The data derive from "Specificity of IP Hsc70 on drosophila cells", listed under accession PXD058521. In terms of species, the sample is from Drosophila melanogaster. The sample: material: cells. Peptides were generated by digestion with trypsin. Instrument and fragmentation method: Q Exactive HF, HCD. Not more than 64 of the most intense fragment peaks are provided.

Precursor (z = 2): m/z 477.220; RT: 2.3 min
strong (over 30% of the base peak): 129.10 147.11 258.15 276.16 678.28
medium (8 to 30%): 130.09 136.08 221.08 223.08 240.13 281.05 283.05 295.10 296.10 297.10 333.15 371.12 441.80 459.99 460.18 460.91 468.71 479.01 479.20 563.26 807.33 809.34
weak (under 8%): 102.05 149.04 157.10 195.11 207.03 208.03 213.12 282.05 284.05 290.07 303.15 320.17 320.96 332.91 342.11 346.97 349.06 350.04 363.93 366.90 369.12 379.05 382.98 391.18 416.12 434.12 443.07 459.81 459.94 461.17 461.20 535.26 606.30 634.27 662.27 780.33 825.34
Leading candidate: YRNEDEK
How sure: fair
Peaks accounted for: 678.28 = b5 | 258.15 = y2-18 | 129.10 = y1-18 | 276.16 = y2 | 147.11 = y1 | 807.33 = b6 | 130.09 = y1-17 | 563.26 = b4 | 136.08 = imm(Y) | 391.18 = y3 | 102.05 = imm(E) | 303.15 = b2-17 | 320.17 = b2 | 634.27 = y5 | 535.26 = a4